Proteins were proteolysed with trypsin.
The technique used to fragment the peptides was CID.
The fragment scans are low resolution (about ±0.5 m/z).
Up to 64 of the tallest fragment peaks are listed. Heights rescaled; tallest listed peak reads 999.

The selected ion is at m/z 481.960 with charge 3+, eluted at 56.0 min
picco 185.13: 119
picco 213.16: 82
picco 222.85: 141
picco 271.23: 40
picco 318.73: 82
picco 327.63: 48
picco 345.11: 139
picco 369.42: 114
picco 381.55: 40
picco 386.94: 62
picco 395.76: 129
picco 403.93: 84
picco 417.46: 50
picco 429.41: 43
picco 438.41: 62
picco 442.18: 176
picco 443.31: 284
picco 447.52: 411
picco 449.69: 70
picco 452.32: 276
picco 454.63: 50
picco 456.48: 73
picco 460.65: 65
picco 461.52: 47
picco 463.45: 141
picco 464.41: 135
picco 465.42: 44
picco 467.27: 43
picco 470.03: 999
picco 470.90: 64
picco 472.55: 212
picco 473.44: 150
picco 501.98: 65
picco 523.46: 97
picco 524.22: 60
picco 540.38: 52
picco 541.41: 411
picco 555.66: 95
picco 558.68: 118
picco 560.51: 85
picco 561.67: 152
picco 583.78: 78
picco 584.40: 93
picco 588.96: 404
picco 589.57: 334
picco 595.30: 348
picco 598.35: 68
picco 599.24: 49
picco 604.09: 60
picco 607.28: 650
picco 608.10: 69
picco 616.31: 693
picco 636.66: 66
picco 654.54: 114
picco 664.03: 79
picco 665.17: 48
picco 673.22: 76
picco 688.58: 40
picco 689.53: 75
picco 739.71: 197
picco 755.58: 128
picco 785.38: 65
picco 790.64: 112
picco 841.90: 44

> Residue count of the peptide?
The peptide is 13 residues long.

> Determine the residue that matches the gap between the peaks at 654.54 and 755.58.
A difference of 101.04 is observed; it matches threonine (T), residue mass 101.05.

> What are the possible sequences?
VIK(+8.01)NPETIATAIR(+10.01), 0.99

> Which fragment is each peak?
| m/z | ion |
|---|---|
| 185.13 | y1 |
| 213.16 | b2 |
| 271.23 | y5 2+ |
| 369.42 | y3 |
| 395.76 | b7 2+ |
| 452.32 | b8 2+ or y4-H2O |
| 463.45 | b4 |
| 523.46 | y5-H2O |
| 541.41 | y5 |
| 560.51 | b5 |
| 616.31 | y11 2+ |
| 654.54 | y6 |
| 673.22 | y12 2+ |
| 689.53 | b6 |
| 755.58 | y7 |
| 790.64 | b7 |

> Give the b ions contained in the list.
b2, b4, b5, b6 and b7.

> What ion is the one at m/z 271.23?
m/z 271.23 is labelled y5 2+, which refers to the last 5 residues (ATAIR), charge 2+.

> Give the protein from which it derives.
Threonine synthase (thrC, A0A0H3KG89), residues 230 to 242.